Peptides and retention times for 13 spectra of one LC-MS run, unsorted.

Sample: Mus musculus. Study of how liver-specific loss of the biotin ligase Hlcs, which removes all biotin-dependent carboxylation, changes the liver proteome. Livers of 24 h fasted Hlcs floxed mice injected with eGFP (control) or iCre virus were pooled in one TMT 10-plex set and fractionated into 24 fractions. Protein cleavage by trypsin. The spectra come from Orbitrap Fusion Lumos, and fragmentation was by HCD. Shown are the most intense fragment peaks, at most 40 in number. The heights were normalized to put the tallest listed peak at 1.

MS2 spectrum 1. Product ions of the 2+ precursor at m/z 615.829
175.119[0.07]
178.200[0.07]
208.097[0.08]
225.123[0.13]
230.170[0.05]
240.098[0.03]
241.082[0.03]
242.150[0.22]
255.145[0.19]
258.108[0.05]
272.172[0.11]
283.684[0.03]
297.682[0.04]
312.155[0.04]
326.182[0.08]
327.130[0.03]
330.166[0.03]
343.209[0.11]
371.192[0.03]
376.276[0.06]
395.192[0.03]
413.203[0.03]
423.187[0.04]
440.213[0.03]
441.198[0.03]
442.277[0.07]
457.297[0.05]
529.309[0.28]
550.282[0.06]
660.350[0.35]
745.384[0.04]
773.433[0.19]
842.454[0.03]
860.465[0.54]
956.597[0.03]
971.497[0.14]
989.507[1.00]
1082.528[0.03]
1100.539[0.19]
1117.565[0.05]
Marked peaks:
ion	m/z
y1 +R	175.119
y2 +P	272.172
y3 +A	343.209
y4 +V	442.277
y5 +S	529.309
y6 +M	660.350
y7 +L	773.433
y8 +S	860.465
y9 +E	989.507
y10 +Q	1117.565
b2 +LQ	242.150
b3 +E	371.192
y2-NH3	255.145
y3-NH3	326.182
y8-H2O	842.454
y9-H2O	971.497
y10-NH3	1100.539
y10-H2O^2+	550.282
b2-NH3	225.123
b4-H2O	440.213
b4-NH3	441.198
QE-H2O internal	240.098
QE internal	258.108
ESL-H2O internal	312.155
ESL internal	330.166
Best candidate: LQESLMSVAPR
Probability: 0.99
Other contenders: none in contention
tR = 47.4 min

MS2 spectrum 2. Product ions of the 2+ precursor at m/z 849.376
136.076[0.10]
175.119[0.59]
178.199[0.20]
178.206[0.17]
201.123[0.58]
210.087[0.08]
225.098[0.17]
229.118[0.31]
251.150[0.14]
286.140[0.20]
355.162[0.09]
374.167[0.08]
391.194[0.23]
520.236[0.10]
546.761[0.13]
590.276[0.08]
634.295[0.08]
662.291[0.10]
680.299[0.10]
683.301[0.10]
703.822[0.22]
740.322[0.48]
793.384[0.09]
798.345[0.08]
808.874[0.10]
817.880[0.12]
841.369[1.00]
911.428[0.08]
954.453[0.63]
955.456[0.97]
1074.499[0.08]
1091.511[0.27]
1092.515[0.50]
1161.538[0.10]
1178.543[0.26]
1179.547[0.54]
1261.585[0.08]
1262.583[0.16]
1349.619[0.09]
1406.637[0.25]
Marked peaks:
ion	m/z
y1 +R	175.119
y3 +TD	391.194
y4 +E	520.236
y5 +Y	683.301
y6 +G	740.322
y7 +T	841.369
y8 +L	954.453
y9 +H	1091.511
y10 +S	1178.543
b2 +DL	229.118
b3 +G	286.140
y3-NH3	374.167
y11-CH4SO	1261.585
b4-H2O	355.162
b7-CH4SO	680.299
b8-CH4SO	793.384
a2	201.123
SH internal	225.098
HL internal	251.150
immonium Y	136.076
Best candidate: DLGSM[Oxidation]SHLTGYETDR
Probability: 0.99
Other contenders: none in contention
tR = 36.1 min

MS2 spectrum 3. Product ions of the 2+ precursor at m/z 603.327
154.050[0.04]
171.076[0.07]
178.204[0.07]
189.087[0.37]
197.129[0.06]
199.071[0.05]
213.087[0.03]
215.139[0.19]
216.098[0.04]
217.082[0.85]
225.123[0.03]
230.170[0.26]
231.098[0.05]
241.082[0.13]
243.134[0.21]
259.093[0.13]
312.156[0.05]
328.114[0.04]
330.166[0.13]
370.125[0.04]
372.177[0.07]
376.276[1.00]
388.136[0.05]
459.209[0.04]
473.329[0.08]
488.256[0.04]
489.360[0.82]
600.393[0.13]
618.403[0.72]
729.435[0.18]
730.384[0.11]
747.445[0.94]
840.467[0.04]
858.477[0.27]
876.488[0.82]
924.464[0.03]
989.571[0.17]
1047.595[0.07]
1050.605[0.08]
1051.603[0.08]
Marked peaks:
ion	m/z
y1 +K[TMT6plex]	376.276
y2 +L	489.360
y3 +E	618.403
y4 +E	747.445
y5 +E	876.488
y6 +L	989.571
b2 +SE	217.082
b3 +L	330.166
b4 +E	459.209
y3-H2O	600.393
y4-H2O	729.435
y5-H2O	858.477
b2-H2O	199.071
b3-H2O	312.156
a2	189.087
EL-CO internal	215.139
EL-H2O internal	225.123
EE-CO internal	231.098
EE-H2O internal	241.082
EL internal	243.134
EE internal	259.093
EEE-H2O internal	370.125
ELE internal	372.177
EEE internal	388.136
tag ion	230.170
Best candidate: SELEEELK[TMT6plex]
Probability: 0.98
Other contenders: none in contention
tR = 42.1 min

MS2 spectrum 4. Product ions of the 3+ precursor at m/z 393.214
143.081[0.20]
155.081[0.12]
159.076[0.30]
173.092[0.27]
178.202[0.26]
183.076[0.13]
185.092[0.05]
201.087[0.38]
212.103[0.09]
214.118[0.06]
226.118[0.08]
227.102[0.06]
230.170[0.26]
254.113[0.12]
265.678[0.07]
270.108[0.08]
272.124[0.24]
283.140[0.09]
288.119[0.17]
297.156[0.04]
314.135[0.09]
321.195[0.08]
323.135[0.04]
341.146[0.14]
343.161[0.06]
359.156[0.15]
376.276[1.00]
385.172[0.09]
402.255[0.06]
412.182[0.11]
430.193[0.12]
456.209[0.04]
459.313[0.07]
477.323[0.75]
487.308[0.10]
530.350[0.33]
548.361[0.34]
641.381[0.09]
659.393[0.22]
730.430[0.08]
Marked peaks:
ion	m/z
y1 +K[TMT6plex]	376.276
y2 +T	477.323
y3 +A	548.361
b2 +SA	159.076
b3 +E	288.119
b4 +A	359.156
b5 +A	430.193
y2-H2O	459.313
y3-H2O	530.350
y3-H2O^2+	265.678
y4-H2O	659.393
y5-H2O	730.430
b3-H2O	270.108
b4-H2O	341.146
b5-H2O	412.182
AA internal	143.081
AT-H2O internal	155.081
AT internal	173.092
AE-H2O internal	183.076
AE internal	201.087
AAA internal	214.118
AEA-H2O internal	254.113
AEA internal	272.124
AEAA internal	343.161
tag ion	230.170
Best candidate: SAEAAAEATK[TMT6plex]
Probability: 0.99
Other contenders: none in contention
tR = 19.1 min

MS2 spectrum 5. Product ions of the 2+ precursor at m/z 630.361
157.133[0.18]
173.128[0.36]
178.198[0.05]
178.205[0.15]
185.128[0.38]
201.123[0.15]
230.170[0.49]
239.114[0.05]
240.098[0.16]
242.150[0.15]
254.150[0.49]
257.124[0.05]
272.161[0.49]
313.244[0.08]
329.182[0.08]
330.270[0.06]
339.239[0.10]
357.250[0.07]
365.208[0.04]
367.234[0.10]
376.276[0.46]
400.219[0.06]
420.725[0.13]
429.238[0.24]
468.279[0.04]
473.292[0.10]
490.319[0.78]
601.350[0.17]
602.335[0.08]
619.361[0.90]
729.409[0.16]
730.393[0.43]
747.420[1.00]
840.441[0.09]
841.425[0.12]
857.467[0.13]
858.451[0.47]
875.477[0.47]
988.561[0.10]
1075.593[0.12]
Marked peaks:
ion	m/z
y1 +K[TMT6plex]	376.276
y2 +N	490.319
y3 +E	619.361
y4 +Q	747.420
y5 +Q	875.477
y6 +L	988.561
y7 +S	1075.593
b2 +LA	185.128
b3 +S	272.161
y2-NH3	473.292
y3-H2O	601.350
y3-NH3	602.335
y4-H2O	729.409
y4-NH3	730.393
y4-H2O^2+	365.208
y5-H2O	857.467
y5-NH3	858.451
y5-H2O^2+	429.238
b3-H2O	254.150
b4-H2O	367.234
a2	157.133
SL-CO internal	173.128
SL internal	201.123
LQ internal	242.150
QQ internal	257.124
SLQ internal	329.182
ASLQ internal	400.219
tag ion	230.170
Best candidate: LASLQQENK[TMT6plex]
Probability: 0.99
Other contenders: none in contention
tR = 28.2 min

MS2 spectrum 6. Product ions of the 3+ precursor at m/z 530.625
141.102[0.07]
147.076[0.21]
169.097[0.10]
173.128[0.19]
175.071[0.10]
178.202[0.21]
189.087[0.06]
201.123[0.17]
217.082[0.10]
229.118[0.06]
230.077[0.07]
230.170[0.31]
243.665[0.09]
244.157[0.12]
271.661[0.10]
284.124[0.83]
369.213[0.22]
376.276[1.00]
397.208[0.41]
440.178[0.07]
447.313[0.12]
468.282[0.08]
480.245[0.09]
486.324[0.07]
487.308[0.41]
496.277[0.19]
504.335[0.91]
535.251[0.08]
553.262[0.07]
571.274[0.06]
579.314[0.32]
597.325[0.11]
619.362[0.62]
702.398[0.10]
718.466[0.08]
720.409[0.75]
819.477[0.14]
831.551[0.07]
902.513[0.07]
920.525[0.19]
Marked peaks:
ion	m/z
y1 +K[TMT6plex]	376.276
y2 +Q	504.335
y3 +D	619.362
y4 +T	720.409
y5 +V	819.477
y6 +T	920.525
b2 +SS	175.071
b6	571.274
y2-H2O	486.324
y2-NH3	487.308
y2-NH3^2+	244.157
y4-H2O	702.398
y6-H2O	902.513
b5-H2O	440.178
b6-H2O	553.262
a2	147.076
PA-CO internal	141.102
PA internal	169.097
VT-CO internal	173.128
TD-CO internal	189.087
VT internal	201.123
TD internal	217.082
DL internal	229.118
PAD internal	284.124
PADL internal	397.208
PADLV internal	496.277
PADLVT internal	597.325
tag ion	230.170
Best candidate: SSPADLVTVTDQK[TMT6plex]
Probability: 0.99
Other contenders: none in contention
tR = 53.4 min

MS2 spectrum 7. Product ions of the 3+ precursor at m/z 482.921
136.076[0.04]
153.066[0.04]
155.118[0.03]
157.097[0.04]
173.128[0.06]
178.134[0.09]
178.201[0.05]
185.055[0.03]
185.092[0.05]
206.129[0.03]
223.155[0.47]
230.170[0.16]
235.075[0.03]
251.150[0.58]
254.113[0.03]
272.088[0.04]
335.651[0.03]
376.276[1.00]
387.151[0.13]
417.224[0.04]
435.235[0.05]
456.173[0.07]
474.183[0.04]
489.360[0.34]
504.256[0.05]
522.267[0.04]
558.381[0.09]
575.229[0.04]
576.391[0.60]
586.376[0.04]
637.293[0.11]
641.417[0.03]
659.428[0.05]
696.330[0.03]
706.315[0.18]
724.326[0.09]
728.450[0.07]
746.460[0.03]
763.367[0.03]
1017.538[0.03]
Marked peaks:
ion	m/z
y1 +K[TMT6plex]	376.276
y2 +L	489.360
y3 +S	576.391
b2 +HL	251.150
b4 +PS	435.235
b5 +S	522.267
b6 +D	637.293
b7 +S	724.326
y3-H2O	558.381
y4-CH4SO	659.428
y5-CH4SO	746.460
b4-H2O	417.224
b5-H2O	504.256
b7-H2O	706.315
a2	223.155
a7	696.330
PS-CO internal	157.097
PS internal	185.092
SM[Oxidation] internal	235.075
PSSD internal	387.151
PSSDS internal	474.183
tag ion	230.170
Best candidate: HLPSSDSM[Oxidation]SLK[TMT6plex]
Probability: 0.99
Other contenders: none in contention
tR = 27.1 min

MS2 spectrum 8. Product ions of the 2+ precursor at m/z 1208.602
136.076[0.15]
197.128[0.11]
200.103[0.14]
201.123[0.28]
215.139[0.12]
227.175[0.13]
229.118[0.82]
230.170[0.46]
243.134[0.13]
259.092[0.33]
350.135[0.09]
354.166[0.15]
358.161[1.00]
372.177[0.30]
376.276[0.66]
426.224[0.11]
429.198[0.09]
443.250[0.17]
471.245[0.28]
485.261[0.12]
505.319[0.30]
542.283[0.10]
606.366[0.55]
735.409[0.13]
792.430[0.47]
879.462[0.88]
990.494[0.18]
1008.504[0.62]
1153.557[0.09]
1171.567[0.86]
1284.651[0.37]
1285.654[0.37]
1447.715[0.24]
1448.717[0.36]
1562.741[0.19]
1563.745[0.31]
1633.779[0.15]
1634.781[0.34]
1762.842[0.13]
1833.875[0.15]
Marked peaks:
ion	m/z
y1 +K[TMT6plex]	376.276
y2 +E	505.319
y3 +T	606.366
y4 +E	735.409
y5 +G	792.430
y6 +S	879.462
y7 +E	1008.504
y8 +Y	1171.567
y9 +L	1284.651
y10 +Y	1447.715
y11 +D	1562.741
y12 +A	1633.779
b2 +VE	229.118
b3 +E	358.161
b4 +I	471.245
y7-H2O	990.494
y8-H2O	1153.557
a2	201.123
a4	443.250
AQ internal	200.103
EI-CO internal	215.139
IL internal	227.175
EI internal	243.134
EE internal	259.092
ADY internal	350.135
EEI-H2O internal	354.166
EEI internal	372.177
EEIL internal	485.261
immonium Y	136.076
tag ion	230.170
y9 iso1	1285.654
y10 iso1	1448.717
y11 iso1	1563.745
Best candidate: VEEILAQADYLYESGETEK[TMT6plex]
Probability: 0.99
Other contenders: none in contention
tR = 65.7 min

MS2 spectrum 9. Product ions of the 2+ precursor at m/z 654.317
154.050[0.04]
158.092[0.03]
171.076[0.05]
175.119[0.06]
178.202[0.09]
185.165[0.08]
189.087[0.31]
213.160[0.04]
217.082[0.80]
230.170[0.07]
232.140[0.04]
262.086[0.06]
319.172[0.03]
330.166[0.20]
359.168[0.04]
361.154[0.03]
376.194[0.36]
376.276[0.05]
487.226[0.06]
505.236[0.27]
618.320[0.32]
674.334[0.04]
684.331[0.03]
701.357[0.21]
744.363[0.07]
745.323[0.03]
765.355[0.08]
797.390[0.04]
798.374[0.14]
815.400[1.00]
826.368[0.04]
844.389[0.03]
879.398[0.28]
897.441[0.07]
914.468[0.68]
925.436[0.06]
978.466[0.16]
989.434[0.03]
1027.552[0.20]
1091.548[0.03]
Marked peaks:
ion	m/z
y1 +R	175.119
y2 +G	232.140
y3 +S	319.172
y4 +G	376.194
y5 +E	505.236
y6 +L	618.320
y7 +M[Oxidation]	765.355
y8 +N	879.398
y9 +V	978.466
y10 +I	1091.548
b2 +SE	217.082
b3 +I	330.166
y1-NH3	158.092
y4-NH3	359.168
y5-H2O	487.226
y7-CH4SO	701.357
y8-CH4SO	815.400
y9-CH4SO	914.468
y10-CH4SO	1027.552
a2	189.087
IV-CO internal	185.165
IV internal	213.160
NM[Oxidation] internal	262.086
VNM[Oxidation] internal	361.154
Best candidate: SEIVNM[Oxidation]LEGSGR
Probability: 0.99
Other contenders: none in contention
tR = 39.8 min

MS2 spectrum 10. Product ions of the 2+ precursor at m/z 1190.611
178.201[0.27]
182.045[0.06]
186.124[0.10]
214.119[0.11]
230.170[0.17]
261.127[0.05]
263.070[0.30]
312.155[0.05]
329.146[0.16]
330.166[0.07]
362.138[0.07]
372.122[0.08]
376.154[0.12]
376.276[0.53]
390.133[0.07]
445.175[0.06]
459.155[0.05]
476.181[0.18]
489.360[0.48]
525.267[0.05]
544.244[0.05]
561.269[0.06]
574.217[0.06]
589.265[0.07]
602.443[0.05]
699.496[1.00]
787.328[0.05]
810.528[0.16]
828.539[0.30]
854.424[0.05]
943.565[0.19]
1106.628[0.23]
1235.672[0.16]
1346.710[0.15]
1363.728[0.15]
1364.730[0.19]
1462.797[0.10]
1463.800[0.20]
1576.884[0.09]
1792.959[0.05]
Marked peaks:
ion	m/z
y1 +K[TMT6plex]	376.276
y2 +L	489.360
y3 +I	602.443
y4 +P	699.496
y5 +E	828.539
y6 +D	943.565
y7 +Y	1106.628
y8 +E	1235.672
y9 +Q	1363.728
y10 +V	1462.797
b2 +NV	214.119
b3 +D	329.146
b4 +M[Oxidation]	476.181
b5 +L	589.265
y5-H2O	810.528
y9-NH3	1346.710
b4-NH3	459.155
b5-CH4SO	525.267
b7-H2O	787.328
b8-CH4SO	854.424
a2	186.124
a5	561.269
M[Oxidation]L internal	261.127
DM[Oxidation] internal	263.070
LSE-H2O internal	312.155
LSE internal	330.166
VDM[Oxidation] internal	362.138
DM[Oxidation]L internal	376.154
tag ion	230.170
y9 iso1	1364.730
Best candidate: NVDM[Oxidation]LSELVQEYDEPILK[TMT6plex]
Probability: 0.99
Other contenders: none in contention
tR = 72.4 min

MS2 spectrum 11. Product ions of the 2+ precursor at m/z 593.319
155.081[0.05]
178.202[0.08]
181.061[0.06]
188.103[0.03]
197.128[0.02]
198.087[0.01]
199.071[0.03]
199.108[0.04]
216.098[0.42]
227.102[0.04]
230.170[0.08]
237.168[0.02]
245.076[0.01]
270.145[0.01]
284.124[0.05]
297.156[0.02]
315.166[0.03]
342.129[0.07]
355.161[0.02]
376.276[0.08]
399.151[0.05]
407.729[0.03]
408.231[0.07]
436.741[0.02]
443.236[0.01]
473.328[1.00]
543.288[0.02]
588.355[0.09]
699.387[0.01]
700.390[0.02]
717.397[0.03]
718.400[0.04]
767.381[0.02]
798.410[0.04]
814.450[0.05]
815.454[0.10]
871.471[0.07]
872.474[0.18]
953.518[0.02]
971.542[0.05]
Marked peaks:
ion	m/z
y1 +K[TMT6plex]	376.276
y2 +P	473.328
y3 +D	588.355
y4 +E	717.397
y5 +P	814.450
y5^2+	407.729
y6 +G	871.471
b2 +SQ	216.098
b3 +V	315.166
y4-H2O	699.387
y7-NH3	953.518
b2-H2O	198.087
b2-NH3	199.071
b3-H2O	297.156
b4-NH3	355.161
a2	188.103
GP internal	155.081
PE-CO internal	199.108
PE internal	227.102
ED internal	245.076
GPE internal	284.124
PED internal	342.129
GPED internal	399.151
tag ion	230.170
Best candidate: SQVGPEDPK[TMT6plex]
Probability: 0.99
Other contenders: none in contention
tR = 23.8 min

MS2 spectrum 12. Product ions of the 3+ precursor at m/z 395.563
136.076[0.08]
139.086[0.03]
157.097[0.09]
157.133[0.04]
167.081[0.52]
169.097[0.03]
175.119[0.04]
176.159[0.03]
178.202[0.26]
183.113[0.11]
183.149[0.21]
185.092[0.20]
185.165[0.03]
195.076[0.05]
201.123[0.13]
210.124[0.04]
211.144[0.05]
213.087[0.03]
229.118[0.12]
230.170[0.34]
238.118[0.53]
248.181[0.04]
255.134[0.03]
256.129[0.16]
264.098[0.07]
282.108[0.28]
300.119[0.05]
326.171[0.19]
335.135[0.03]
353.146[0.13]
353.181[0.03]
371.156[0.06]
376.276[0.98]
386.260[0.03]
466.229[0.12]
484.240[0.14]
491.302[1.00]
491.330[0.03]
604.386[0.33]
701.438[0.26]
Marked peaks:
ion	m/z
y1 +K[TMT6plex]	376.276
y2 +D	491.302
y3 +L	604.386
y4 +P	701.438
b2 +ID	229.118
b3 +P	326.171
b5 +SA	484.240
b5-H2O	466.229
a2	201.123
PS-CO internal	157.097
PS-H2O internal	167.081
AP internal	169.097
PL-CO internal	183.149
PS internal	185.092
PL internal	211.144
DP internal	213.087
PSA-H2O internal	238.118
PSA internal	256.129
DPS-H2O internal	282.108
DPS internal	300.119
PSAP internal	353.181
DPSA internal	371.156
tag ion	230.170
Best candidate: IDPSAPLDK[TMT6plex]
Probability: 0.99
Other contenders: none in contention
tR = 44.3 min

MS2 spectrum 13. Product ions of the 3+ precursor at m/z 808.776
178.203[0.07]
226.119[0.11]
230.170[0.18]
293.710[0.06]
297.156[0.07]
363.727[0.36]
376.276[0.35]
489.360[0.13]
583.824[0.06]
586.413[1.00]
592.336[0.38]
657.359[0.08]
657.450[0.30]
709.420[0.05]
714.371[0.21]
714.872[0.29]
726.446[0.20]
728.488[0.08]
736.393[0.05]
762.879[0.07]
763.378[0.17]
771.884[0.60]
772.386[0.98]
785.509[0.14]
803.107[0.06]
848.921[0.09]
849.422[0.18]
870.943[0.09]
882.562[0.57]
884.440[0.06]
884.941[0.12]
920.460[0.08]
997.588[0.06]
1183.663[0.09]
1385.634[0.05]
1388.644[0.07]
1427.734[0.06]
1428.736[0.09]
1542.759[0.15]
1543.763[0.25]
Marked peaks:
ion	m/z
y1 +K[TMT6plex]	376.276
y2 +L	489.360
y3 +P	586.413
y3^2+	293.710
y4 +A	657.450
y5 +A	728.488
y6 +G	785.509
y7 +P	882.562
y8 +D	997.588
b4	726.446
b4^2+	363.727
b8	1183.663
b8^2+	592.336
b10 +ED	1427.734
b10^2+	714.371
b11 +D	1542.759
b11^2+	771.884
b13^2+ +PG	848.921
b14^2+ +A	884.440
b4-NH3	709.420
b8-NH3^2+	583.824
b11-H2O^2+	762.879
b11-NH3^2+	763.378
precursor-NH3^3+	803.107
PGA internal	226.119
PGAA internal	297.156
tag ion	230.170
b10^2+ iso1	714.872
b11^2+ iso1	772.386
b13^2+ iso1	849.422
b14^2+ iso1	884.941
b10 iso1	1428.736
b11 iso1	1543.763
Best candidate: RK[TMT6plex]PDQTLDEDDPGAAPLK[TMT6plex]
Probability: 0.99
Other contenders: none in contention
tR = 41.2 min